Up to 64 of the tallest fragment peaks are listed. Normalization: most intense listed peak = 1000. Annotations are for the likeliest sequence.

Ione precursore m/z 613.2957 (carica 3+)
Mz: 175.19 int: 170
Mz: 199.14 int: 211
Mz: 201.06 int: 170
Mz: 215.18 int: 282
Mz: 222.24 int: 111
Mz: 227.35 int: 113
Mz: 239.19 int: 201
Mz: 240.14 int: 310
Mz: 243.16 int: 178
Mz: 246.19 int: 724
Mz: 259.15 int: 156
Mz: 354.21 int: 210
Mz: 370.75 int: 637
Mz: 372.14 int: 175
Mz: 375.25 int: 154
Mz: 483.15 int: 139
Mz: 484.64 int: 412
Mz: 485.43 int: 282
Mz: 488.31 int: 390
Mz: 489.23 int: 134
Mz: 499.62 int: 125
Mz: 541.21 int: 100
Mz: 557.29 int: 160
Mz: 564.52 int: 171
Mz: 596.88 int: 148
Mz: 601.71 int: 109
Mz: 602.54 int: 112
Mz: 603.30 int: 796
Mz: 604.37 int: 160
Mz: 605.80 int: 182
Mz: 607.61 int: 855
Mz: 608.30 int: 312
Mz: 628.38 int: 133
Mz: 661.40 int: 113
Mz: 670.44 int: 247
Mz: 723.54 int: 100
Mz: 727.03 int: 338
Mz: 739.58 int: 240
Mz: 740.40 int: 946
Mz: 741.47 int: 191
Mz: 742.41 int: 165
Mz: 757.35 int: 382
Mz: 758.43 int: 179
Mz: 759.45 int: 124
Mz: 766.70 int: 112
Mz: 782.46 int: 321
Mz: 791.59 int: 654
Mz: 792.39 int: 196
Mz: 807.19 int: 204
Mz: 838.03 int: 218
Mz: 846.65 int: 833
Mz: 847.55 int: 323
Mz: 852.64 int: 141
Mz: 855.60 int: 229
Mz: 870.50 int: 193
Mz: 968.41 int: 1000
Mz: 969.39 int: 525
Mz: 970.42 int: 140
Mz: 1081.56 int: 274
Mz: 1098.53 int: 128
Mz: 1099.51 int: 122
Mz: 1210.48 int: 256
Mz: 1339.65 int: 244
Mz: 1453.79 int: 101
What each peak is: 175.19: y1 | 246.19: y2 | 375.25: y3 | 488.31: y4 | 603.30: y5 | 740.40: y6 | 370.75: y6^2 | 968.41: y7 | 484.64: y7^2 | 1081.56: y8 | 1210.48: y9 | 605.80: y9^2 | 1339.65: y10 | 670.44: y10^2 | 727.03: y11^2 | 791.59: y12^2 | 855.60: y13^2 | 628.38: b5 | 757.35: b6 | 870.50: b7 | 1098.53: b8 | 596.88: y9-H2O^2 | 661.40: y10-H2O^2 | 239.19: b2-H2O | 240.14: b2-NH3 | 723.54: b11-H2O^2 | 607.61: prec-H2O^3 | 489.23: y4 13C | 604.37: y5 13C | 741.47: y6 13C | 758.43: b6 13C | 969.39: y7 13C
Matches:
1. KQELEEIC(nem)HDLEAR, probability 0.99
PTMs: N-ethylmaleimide on C8 | Formula: C77H124N22O28S | Calculated monoisotopic mass: 1836.8676 Da | Mass error: -1.3 ppm | Bond coverage: 13 of 13 | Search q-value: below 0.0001 | Measured neutral mass: 1836.865 Da | Order taken from the database: none

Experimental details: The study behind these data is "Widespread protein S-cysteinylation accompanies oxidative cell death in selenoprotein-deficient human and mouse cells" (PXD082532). Organisms in this study: Homo sapiens and Mus musculus. The study asks whether disrupting selenocysteine metabolism upstream of GPX4 drives oxidative cell death, measuring protein S-cysteinylation. PSTK-knockout human HT-1080 cells and Txnrd1-knockout mouse Pfa1 cells were treated with or without buthionine sulfoximine to deplete glutathione, in the presence of liproxstatin-1, and cysteinylated, NEM-capped and unmodified cysteines were quantified in the same run. In situ TCA precipitation, lysis with NEM thiol blocking, acetone re-precipitation, in-gel trypsin digestion; C18 nanoLC 130-min gradient, Orbitrap Fusion Lumos with FAIMS (-40/-55/-70 V), DDA with HCD and ion-trap MS2. Sample conditions: extract: in-gel tryptic digest. Protease: trypsin. Acquired on Orbitrap Fusion Lumos with HCD. Expect fragment mass errors of up to 0.5 m/z.